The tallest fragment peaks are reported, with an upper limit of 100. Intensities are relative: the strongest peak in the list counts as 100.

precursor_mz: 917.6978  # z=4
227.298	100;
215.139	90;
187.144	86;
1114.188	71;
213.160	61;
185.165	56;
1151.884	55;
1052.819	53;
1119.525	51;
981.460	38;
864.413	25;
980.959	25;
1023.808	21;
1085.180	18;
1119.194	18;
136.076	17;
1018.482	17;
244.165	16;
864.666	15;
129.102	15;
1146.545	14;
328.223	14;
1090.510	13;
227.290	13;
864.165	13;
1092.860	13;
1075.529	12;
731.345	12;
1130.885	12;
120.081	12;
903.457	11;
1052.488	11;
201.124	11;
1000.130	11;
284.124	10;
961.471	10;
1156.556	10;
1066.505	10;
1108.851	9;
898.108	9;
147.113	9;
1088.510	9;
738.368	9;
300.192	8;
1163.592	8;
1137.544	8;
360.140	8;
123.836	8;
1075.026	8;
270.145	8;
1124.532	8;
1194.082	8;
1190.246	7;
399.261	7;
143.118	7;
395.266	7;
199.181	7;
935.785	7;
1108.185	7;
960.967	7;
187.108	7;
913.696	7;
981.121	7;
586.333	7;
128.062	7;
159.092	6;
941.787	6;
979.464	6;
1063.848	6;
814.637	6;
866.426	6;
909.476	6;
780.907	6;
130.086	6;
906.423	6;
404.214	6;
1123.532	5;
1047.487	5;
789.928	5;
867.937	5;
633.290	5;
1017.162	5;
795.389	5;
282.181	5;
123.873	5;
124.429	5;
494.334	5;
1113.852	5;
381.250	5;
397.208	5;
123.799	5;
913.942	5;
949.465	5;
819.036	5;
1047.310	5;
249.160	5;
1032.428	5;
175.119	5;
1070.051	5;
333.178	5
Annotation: 147.113 is y1+ +K, 333.178 is y3+ +GE, 404.214 is y4+ +A, 1052.488 is y9+, 1123.532 is y10+ +A, 867.937 is y15++, 903.457 is y16++ +A, 960.967 is y17++ +D, 1018.482 is y18++ +D, 1075.026 is y19++ +L, 1156.556 is y20++ +Y, 981.121 is y26+++, 1000.130 is y27+++ +G, 1023.808 is y28+++ +A, 1052.819 is y29+++ +S, 1090.510 is y30+++ +L, 1119.525 is y31+++ +S, 864.666 is y32++++ +V, 1190.246 is y33+++ +L, 213.160 is b2+ +VL, 399.261 is b4+ +VS, 129.102 is y1-H2O+, 130.086 is y1-NH3+, 906.423 is y8-H2O+, 1066.505 is y19-NH3++, 381.250 is b4-H2O+, 494.334 is b5-H2O+, 185.165 is a2+, 282.181 is int. LVS-H2O, 300.192 is int. LVS, 136.076 is Imm-Y, 961.471 is y17++ isotope, 1075.529 is y19++ isotope
Rank 1: VLVSLSAGGRDEGN[Deamidated]YLDDALVRQDAQDLYEAGEK
Confidence: 0.85
Competing matches: none found
Modifications: deamidation on N14; Molecular formula: C156H247N43O59; Calculated mass: 3666.7649 Da; Cleavages seen: 19 of 33; Protein: Annexin A4 (ANXA4, P09525); Position in protein: 151-184; Observed mass: 3666.762 Da

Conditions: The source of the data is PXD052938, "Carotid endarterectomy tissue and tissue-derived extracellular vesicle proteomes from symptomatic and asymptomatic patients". Sample source (organism): Homo sapiens. Digestion of the proteins employed trypsin. MS/MS on Orbitrap Exploris 480, fragmentation by HCD.